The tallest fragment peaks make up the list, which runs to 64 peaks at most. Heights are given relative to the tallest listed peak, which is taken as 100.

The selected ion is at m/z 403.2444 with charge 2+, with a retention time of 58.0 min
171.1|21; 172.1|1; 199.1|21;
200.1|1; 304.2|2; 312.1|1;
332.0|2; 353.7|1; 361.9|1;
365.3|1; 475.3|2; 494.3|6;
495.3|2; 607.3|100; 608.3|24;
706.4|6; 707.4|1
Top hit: VVLEFAK, high, 99%
Modified residues: none
Bonds covered: 3 of 6
Protein: DUF1410 domain-containing protein (mhp446, Q600K9)
Position in protein: 2102-2108
Fragment ions:
171.1  a2+
199.1  b2+
494.3  y4+
495.3  y4+ 13C
607.3  y5+
608.3  y5+ 13C
706.4  y6+
707.4  y6+ 13C

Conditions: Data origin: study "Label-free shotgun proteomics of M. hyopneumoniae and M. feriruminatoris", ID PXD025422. Organisms in this study: Mesomycoplasma hyopneumoniae 232 and Mycoplasma feriruminatoris. Recorded for this sample: strain: 232; material: cells; medium: Hayflick medium without glucose with 0.5% sodium pyruvate; time: 48 h growth. Digestion enzyme: trypsin. Note that the data were acquired on LTQ Orbitrap Velos with CID fragmentation. MS2 resolution: low (0.5 m/z tolerance).